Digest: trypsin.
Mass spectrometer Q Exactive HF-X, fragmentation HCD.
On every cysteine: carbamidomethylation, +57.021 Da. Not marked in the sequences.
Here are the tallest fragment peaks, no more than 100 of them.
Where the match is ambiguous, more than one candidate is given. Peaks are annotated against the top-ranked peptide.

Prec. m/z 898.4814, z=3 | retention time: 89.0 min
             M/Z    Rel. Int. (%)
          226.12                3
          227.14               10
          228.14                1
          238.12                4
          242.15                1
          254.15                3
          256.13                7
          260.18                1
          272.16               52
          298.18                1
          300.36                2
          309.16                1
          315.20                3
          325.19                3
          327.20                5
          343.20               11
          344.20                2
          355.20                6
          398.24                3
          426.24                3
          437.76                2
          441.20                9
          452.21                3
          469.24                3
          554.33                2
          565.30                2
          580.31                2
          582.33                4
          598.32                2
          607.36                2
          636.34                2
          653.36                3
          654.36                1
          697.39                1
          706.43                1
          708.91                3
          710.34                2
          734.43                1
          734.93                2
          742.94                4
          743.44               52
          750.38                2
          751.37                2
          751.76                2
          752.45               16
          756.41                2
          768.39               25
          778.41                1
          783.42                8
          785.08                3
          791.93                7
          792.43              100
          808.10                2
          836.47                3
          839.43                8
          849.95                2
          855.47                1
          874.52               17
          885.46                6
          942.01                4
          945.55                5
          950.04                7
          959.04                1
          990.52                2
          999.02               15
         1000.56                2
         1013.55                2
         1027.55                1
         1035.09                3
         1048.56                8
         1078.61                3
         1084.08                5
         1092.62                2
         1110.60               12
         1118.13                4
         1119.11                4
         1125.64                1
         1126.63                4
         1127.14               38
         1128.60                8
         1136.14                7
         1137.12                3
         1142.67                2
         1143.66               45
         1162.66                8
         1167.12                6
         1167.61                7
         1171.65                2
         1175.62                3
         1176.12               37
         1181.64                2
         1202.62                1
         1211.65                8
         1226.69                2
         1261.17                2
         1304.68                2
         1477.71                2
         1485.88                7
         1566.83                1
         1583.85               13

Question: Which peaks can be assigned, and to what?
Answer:
y15²⁺ 792.43
b3 272.16
y15-H3PO4²⁺ 743.44
y12 1143.66
y23-H3PO4²⁺ 1127.14
y23²⁺ 1176.12
y9 874.52
y19²⁺ 999.02
y15 1583.85
b12 1110.60
b4 343.20
PR(+6.02)T(+79.97) internal 441.20
y15-H2O²⁺ 783.42
y24²⁺ 1211.65
y20²⁺ 1048.56
y24-H3PO4²⁺ 1162.66
y19-H3PO4²⁺ 950.04
y23-NH3²⁺ 1167.61
y15-H3PO4 1485.88
APS internal 256.13
y17²⁺ 885.46
VAPS internal 355.20
y23-H2O²⁺ 1167.12
y10 945.55
y21²⁺ 1084.08
VNL internal 327.20
PSAVNL internal 582.33
APS-H2O internal 238.12
y18²⁺ 942.01
y12-NH3 1126.63
b4-H2O 325.19
y22-H3PO4²⁺ 1078.61
b3-H2O 254.15
a4 315.20
y21-H3PO4²⁺ 1035.09
y17-H3PO4²⁺ 836.47
AVNL internal 398.24
y19-NH3²⁺ 990.52
b7-H2O 580.31
y25²⁺ 1261.17
y16²⁺ 849.95
y9²⁺ 437.76
y24³⁺ 808.10
b7 598.32
PR(+6.02)T(+79.97)PTA internal 710.34
y13-H3PO4 1226.69
y6 607.36
PR(+6.02) internal 260.18
y7 706.43
y12-H2O 1125.64
y24-H2O²⁺ 1202.62
y15-NH3 1566.83
b8 697.39
AVA internal 242.15

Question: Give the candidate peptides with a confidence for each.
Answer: {"TAVAPSAVNLADPR(+6.02)T(+79.97)PTAPAVNLAGAR(+6.02)": 0.98}